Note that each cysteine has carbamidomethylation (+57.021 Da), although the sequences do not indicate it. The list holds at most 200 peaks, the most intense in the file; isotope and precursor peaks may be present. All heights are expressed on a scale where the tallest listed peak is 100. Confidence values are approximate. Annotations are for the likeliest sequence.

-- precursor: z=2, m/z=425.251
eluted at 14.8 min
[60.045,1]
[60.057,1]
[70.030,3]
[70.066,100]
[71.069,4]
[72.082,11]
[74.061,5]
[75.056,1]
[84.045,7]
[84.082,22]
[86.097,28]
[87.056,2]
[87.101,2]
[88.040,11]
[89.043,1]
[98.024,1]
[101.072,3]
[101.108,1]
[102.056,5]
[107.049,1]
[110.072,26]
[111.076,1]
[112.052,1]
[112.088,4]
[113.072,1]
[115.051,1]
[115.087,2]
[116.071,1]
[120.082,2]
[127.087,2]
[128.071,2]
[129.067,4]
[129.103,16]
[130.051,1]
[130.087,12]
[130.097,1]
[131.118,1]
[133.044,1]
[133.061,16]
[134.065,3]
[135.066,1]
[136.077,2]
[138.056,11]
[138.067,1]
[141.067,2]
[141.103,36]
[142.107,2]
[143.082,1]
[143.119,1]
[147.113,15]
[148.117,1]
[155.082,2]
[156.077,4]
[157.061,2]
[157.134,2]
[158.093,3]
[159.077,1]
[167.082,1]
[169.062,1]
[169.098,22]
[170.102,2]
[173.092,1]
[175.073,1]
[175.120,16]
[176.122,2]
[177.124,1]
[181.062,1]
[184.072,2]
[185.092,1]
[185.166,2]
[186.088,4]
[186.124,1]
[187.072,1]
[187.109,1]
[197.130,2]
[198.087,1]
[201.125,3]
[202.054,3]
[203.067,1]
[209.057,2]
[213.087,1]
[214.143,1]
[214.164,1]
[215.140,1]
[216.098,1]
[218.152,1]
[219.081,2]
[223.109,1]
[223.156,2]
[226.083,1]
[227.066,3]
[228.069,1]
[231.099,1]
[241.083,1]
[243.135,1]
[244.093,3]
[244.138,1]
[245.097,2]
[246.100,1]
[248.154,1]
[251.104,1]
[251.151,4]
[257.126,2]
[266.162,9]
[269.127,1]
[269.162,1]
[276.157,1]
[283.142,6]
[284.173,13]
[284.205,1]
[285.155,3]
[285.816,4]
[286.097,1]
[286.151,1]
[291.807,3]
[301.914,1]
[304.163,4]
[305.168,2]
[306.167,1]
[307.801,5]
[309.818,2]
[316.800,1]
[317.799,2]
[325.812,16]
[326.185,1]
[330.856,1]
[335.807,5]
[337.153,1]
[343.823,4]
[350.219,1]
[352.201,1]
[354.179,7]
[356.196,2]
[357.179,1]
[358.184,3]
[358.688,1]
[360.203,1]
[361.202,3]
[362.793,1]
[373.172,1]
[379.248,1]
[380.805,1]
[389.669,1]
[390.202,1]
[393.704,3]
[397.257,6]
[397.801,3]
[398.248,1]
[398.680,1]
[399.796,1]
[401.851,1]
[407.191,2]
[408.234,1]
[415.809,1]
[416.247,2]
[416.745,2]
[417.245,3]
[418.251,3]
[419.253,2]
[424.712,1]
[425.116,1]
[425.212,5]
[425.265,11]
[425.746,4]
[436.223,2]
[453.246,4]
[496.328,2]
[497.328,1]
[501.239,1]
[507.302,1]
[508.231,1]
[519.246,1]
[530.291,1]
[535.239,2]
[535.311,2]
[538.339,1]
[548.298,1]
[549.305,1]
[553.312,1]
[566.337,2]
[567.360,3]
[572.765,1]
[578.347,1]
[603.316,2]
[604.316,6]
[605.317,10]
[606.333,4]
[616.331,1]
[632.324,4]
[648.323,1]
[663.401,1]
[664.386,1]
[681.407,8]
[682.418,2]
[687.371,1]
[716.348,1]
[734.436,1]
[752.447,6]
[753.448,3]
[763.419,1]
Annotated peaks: 147.113 is y1, 284.173 is y2, 397.257 is y3, 496.328 is y4, 567.360 is y5, 681.407 is y6, 752.447 is y7, 169.098 is b2, 283.142 is b3, 354.179 is b4, 453.246 is b5, 566.337 is b6, 352.201 is b7^2, 129.103 is y1-H2O, 130.087 is y1-NH3, 266.162 is y2-H2O, 379.248 is y3-H2O, 664.386 is y6-NH3, 337.153 is b4-NH3, 436.223 is b5-NH3, 141.103 is a2, 326.185 is a4, 538.339 is a6, 416.247 is p-H2O^2, 158.093 is int(AN-CO), 186.088 is int(AN), 223.156 is int(LH-CO), 251.151 is int(LH), 257.126 is int(ANA), 285.155 is int(NAV), 350.219 is int(VLH), 356.196 is int(ANAV), 70.066 is P immonium, 72.082 is V immonium, 84.082 is K-NH3 immonium, 86.097 is L/I immonium, 87.056 is N immonium, 101.108 is K immonium, 110.072 is H immonium, 71.069 is P immonium+i, 87.101 is L/I immonium+i, 111.076 is H immonium+i, 142.107 is a2+i, 148.117 is y1+i, 170.102 is b2+i, 497.328 is y4+i, 753.448 is y7+i
Rank 1: PANAVLHK (prob. 0.99)
Molecular formula: C38H64N12O10 | Share of listed intensity explained: 54% | Bond coverage: 7 of 7 | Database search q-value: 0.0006

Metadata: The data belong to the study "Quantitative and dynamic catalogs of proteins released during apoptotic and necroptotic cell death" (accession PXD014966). Sample source (organism): Homo sapiens. Experimental condition: time: 7 h; method: label-free. The proteins were cleaved with trypsin. Frag. method: HCD.